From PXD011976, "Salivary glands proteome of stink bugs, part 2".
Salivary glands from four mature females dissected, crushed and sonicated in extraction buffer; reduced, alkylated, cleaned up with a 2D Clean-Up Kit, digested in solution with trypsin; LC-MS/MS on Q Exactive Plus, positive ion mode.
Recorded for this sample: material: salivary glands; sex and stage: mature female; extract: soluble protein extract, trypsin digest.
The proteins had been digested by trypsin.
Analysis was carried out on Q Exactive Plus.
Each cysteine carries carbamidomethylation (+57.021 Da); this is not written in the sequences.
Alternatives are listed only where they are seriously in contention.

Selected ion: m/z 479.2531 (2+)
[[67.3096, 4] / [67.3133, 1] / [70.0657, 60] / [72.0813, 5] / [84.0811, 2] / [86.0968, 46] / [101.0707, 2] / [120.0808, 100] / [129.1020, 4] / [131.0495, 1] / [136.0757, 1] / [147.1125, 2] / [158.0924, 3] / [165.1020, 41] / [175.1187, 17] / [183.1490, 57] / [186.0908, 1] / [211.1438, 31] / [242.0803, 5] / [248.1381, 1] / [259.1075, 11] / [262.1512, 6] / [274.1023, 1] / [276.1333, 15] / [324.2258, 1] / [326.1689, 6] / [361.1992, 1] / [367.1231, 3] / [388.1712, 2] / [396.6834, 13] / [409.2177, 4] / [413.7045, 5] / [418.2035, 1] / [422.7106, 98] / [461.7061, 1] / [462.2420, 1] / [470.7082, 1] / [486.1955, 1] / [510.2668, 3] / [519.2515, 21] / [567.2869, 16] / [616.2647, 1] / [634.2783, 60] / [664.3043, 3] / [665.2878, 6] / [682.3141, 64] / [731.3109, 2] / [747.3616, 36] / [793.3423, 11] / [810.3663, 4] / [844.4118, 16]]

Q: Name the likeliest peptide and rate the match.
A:
* LPIDTQDR (near certain)

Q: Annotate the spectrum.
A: y1 at 175.1187, y3 at 418.2035, y4 at 519.2515, y5 at 634.2783, y6 at 747.3616, y7 at 844.4118, y7++ at 422.7106, b2 at 211.1438, b3 at 324.2258, y1-NH3 at 158.0924, y5-H2O at 616.2647, y7-H2O++ at 413.7045, a2 at 183.1490, int. PID at 326.1689, imm(P) at 70.0657, imm(L/I) at 86.0968, imm(Q) at 101.0707

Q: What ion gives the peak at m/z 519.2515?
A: m/z 519.2515, ion y4, the last 4 residues (TQDR), charge 1+.

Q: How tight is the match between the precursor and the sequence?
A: Expected m/z 479.2536; deviation -1.1 ppm.

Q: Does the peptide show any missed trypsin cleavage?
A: No missed cleavages.